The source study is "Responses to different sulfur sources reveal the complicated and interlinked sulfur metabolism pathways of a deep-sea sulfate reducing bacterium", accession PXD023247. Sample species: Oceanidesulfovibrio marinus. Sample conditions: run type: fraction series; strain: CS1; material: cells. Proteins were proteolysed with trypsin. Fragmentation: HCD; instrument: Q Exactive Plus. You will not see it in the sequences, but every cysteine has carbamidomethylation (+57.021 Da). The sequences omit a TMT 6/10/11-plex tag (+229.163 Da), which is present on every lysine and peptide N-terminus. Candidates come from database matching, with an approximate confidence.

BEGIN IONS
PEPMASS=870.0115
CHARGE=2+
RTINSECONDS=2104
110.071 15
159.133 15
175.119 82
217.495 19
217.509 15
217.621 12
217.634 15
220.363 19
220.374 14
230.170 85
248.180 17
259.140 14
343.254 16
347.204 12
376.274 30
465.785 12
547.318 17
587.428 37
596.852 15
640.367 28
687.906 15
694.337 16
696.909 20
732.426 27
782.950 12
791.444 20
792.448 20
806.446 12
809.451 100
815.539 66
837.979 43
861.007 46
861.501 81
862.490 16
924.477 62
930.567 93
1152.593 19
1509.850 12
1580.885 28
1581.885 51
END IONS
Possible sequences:
  KLDDYVSLATR (99%)
Formula: C72[13C]8H133N17[15N]2O23 | Calculated mass: 1738.0031 Da | Precursor error: +3.1 ppm | Cleavages seen: 8 of 10 | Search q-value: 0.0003 | Measured neutral mass: 1738.008 Da
Peaks accounted for: {"y1": 175.119, "y3": 347.204, "y5": 547.318, "y7": 809.451, "y8": 924.477, "y10": 1152.593, "b1": 587.428, "b3": 815.539, "b4": 930.567, "b6(2+)": 596.852, "b7(2+)": 640.367, "b8(2+)": 696.909, "b9(2+)": 732.426, "b10(2+)": 782.950, "y2-NH3": 259.140, "y7-H2O": 791.444, "b8-H2O(2+)": 687.906, "p-H2O(2+)": 861.007, "p-NH3(2+)": 861.501, "whole tag": 230.170}